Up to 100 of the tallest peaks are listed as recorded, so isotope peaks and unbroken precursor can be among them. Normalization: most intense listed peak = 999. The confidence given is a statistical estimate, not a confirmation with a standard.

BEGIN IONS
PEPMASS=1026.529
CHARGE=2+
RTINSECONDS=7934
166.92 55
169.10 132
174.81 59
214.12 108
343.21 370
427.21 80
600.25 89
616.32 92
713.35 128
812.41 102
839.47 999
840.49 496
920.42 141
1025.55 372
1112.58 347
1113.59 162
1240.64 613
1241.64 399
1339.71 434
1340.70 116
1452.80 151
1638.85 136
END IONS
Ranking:
  AAAAEGELVQSWPAGSALPAR 90%
Elemental formula: C90H142N26O29; From protein: Probable chemotaxis transducer (PA2867, Q9HZX9); Protein positions: 47-67; Order not shown by the fragments: A4-E5, G6-E7, S11-W12, P13-L18, P19-R21
Assignments: internal PA at 169.10; b3 at 214.12; y3 at 343.21; b7 at 600.25; b8 at 713.35; b9 at 812.41; y9 at 839.47; y11 at 1112.58; y11 isotope at 1113.59; y12 at 1240.64; y12 isotope at 1241.64; y13 at 1339.71; y14 at 1452.80; y16 at 1638.85

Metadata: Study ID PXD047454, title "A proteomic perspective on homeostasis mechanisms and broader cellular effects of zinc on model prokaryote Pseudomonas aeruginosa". Species sampled: Pseudomonas aeruginosa PAO1. Sample details: material: cells; medium: M9 minimal medium; time: 16 h (mid-log phase). The digestion used trypsin. Spectra from Q Exactive.